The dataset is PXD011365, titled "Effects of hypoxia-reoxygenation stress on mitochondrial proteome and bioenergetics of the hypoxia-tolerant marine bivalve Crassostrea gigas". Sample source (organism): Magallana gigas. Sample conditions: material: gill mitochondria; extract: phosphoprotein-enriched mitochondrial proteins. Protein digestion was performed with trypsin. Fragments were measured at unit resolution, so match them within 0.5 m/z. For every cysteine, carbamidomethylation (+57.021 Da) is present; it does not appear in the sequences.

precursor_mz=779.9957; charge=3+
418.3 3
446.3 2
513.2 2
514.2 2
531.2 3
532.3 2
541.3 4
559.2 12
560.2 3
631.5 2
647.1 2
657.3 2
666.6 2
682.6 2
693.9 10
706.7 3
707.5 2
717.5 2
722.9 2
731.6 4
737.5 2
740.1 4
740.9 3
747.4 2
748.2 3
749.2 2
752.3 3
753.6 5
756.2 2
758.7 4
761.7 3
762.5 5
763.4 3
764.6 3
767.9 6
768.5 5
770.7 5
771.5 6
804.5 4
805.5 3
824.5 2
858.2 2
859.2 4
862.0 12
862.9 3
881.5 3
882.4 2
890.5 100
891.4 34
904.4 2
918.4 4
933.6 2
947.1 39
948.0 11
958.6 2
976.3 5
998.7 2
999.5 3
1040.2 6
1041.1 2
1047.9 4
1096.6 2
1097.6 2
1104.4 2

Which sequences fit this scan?
GSDWLGDQDAIHYM(ox)CEEAPK
Certainty: 0.99
Not ruled out: none in contention

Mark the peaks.
446.3 → b4
559.2 → b5
560.2 → b5 isotope
693.9 → y17^3
859.2 → b8
862.0 → y14^2
890.5 → y15^2
947.1 → y16^2
1047.9 → b18^2

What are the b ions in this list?
b4, b5, b8 and b18.